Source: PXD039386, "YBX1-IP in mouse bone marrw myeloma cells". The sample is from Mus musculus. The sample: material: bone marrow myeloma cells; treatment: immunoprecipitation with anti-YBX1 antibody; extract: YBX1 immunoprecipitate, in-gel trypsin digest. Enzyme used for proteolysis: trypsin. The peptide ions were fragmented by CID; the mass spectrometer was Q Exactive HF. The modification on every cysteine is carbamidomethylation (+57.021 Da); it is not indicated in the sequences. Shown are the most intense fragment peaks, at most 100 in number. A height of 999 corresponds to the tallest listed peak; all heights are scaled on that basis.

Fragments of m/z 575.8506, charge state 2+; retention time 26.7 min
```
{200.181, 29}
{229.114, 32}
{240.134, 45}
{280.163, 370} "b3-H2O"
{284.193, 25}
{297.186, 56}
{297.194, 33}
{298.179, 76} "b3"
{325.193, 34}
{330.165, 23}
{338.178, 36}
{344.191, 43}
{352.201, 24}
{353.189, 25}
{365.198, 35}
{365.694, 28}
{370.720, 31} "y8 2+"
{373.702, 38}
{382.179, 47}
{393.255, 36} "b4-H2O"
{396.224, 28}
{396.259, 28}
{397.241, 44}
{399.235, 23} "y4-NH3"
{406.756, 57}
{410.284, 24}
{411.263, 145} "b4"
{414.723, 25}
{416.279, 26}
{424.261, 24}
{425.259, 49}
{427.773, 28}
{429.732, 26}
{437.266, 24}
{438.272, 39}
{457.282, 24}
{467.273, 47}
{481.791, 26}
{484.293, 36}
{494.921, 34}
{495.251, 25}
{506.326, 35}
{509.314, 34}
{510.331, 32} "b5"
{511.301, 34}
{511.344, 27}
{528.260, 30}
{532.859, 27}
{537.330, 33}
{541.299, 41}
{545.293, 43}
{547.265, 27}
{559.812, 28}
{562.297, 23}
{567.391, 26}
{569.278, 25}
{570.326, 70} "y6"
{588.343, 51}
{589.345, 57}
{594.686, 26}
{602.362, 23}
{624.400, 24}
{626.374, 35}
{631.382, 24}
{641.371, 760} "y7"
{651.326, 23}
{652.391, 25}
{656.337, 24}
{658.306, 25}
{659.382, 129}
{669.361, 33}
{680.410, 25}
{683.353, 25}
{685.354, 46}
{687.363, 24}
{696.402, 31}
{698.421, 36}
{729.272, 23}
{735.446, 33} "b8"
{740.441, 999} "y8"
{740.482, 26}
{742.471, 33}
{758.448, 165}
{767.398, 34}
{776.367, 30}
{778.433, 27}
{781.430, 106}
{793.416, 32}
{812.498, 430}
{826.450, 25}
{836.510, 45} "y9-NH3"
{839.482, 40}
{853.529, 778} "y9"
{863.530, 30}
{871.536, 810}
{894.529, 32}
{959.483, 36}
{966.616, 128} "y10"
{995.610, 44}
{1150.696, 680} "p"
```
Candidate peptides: {"SPILVAT[-18.0106]AVAAR": "70%"}